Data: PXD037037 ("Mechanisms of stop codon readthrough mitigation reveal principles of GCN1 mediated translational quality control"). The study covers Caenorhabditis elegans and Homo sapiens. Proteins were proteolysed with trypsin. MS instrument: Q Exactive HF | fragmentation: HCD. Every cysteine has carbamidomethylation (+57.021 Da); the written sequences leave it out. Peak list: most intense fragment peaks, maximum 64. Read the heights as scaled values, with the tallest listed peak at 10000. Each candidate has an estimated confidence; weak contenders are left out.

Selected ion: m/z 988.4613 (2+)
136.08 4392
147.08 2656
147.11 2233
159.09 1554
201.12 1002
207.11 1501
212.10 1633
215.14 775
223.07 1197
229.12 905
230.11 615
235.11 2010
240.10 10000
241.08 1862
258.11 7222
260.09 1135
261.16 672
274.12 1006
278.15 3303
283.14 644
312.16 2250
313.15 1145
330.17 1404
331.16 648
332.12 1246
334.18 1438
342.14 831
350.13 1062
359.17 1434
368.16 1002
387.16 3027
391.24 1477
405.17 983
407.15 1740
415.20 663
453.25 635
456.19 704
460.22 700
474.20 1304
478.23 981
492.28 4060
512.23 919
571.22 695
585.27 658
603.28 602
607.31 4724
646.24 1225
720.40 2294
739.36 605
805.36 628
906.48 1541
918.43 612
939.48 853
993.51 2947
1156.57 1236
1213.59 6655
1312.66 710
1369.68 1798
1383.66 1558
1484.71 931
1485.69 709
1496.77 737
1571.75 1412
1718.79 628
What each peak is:
m/z 240.10: b2-H2O+
m/z 258.11: b2+
m/z 1213.59: y10+
m/z 607.31: y5+
m/z 136.08: immonium Y
m/z 492.28: y4+
m/z 278.15: y2+
m/z 387.16: b3-H2O+
m/z 993.51: y8+
m/z 720.40: y6+
m/z 312.16: int. IDT-H2O
m/z 147.11: y1+
m/z 235.11: int. FS
m/z 241.08: b2-NH3+
m/z 1369.68: y12+
m/z 407.15: int. FSDG
m/z 159.09: immonium W
m/z 906.48: y7+
m/z 207.11: int. FS-CO
m/z 391.24: y3+
m/z 1571.75: y14+
m/z 330.17: int. IDT
m/z 474.20: b4-H2O+
m/z 332.12: int. FSD-H2O
m/z 1156.57: y9+
m/z 646.24: b6-H2O+
m/z 260.09: int. SDG
m/z 350.13: int. FSD
m/z 274.12: int. SW
m/z 201.12: int. ID-CO
m/z 405.17: b3+
m/z 1484.71: y13+
m/z 229.12: int. ID
m/z 215.14: int. TL
m/z 1312.66: y11+
m/z 415.20: int. WID
m/z 1718.79: y15+
m/z 230.11: a2+
Ranked matches:
1. EQFSDGVGYSWIDTLMK	very strong
Share of listed intensity explained: 77%
Bond coverage: 15 of 16
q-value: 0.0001
Protein match: Asparagine synthetase [glutamine-hydrolyzing] (asns-2, Q21463)
Protein positions: 452-468